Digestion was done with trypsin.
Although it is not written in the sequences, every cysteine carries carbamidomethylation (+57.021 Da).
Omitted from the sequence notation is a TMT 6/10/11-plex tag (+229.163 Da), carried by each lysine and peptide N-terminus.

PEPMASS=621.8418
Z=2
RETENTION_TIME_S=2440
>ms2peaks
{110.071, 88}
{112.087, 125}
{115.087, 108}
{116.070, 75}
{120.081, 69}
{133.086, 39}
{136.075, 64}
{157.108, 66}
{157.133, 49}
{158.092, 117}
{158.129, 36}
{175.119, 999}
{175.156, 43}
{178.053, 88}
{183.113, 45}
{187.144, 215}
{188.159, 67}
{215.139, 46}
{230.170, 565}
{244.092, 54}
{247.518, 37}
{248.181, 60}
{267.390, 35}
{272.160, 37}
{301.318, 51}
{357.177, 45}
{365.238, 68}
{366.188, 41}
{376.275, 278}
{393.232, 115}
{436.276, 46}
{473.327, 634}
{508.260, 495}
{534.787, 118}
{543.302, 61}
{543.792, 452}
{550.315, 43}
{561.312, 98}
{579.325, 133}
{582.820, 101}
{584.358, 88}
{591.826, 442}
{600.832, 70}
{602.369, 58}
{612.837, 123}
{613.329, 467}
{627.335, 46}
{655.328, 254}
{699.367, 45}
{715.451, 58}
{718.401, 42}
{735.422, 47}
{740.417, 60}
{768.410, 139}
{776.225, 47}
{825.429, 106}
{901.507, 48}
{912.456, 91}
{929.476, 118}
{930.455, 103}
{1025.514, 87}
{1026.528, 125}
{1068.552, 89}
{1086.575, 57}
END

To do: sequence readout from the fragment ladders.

In neutral form, the 2+ precursor at m/z 621.8418 has a mass of 1241.669 Da.

b series, N-terminal residue first, counted from a proton (1.007):
b1 393.232: +392.225 = Y with the terminal +229.16
b2 508.260: +115.028 = D
b3 655.328: +147.068 = F
b4 768.410: +113.082 = L/I
b5 825.429: +57.019 = G
b6 912.456: +87.027 = S
b7 1068.552: +156.096 = R
Remaining mass between the last b ion and MH+ - H2O: 156.11 = R

It matches YDFIGSRR, which is 1241.672 Da by calculation. Caveat: nothing in these steps tells L from I.

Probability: 99%
Ion assignments:
| m/z | ion |
|---|---|
| 175.119 | y1 |
| 735.422 | y6 |
| 393.232 | b1 |
| 508.260 | b2 |
| 655.328 | b3 |
| 768.410 | b4 |
| 825.429 | b5 |
| 912.456 | b6 |
| 1068.552 | b7 |
| 534.787 | b7^2 |
| 157.108 | y1-H2O |
| 158.092 | y1-NH3 |
| 718.401 | y6-NH3 |
| 365.238 | a1 |
| 627.335 | a3 |
| 740.417 | a4 |
| 612.837 | prec-H2O^2 |
| 613.329 | prec-NH3^2 |
| 112.087 | imm(R-NH3) |
| 120.081 | imm(F) |
| 136.075 | imm(Y) |
| 230.170 | cleaved tag |